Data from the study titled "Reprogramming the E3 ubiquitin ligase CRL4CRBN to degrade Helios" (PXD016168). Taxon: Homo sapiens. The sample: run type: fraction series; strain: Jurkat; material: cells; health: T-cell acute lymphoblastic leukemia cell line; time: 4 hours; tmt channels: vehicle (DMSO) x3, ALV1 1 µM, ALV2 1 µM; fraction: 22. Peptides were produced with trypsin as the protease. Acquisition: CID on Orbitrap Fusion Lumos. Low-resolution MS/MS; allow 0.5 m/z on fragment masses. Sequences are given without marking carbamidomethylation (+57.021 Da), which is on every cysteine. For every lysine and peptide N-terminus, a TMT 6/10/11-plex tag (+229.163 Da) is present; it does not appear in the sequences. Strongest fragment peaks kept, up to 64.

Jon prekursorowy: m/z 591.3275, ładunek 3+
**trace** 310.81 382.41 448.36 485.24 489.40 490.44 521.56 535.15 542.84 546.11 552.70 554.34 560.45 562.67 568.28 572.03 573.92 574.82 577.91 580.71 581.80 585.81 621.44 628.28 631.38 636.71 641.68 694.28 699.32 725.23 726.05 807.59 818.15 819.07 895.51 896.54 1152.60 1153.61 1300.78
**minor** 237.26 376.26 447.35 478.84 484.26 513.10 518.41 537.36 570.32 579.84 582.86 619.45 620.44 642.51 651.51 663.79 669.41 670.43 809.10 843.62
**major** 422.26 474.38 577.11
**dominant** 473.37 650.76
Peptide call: YYLPEEQFPK
Est. probability: 98%
Modifications: only the fixed ones | Molecular formula: C80[13C]8H128N14[15N]2O22 | Theoretical neutral mass: 1770.9598 Da | Bond coverage: 6 of 9 | Protein's organism: Homo sapiens | Neutral mass: 1770.961 Da | Specificity: one end was not made by the enzyme
Peak assignments:
376.26: y1
473.37: y2
474.38: y2 isotope
513.10: b6++
577.11: b7++
650.76: b8++
651.51: b3-H2O
669.41: b3
895.51: b5
896.54: b5 isotope
1152.60: b7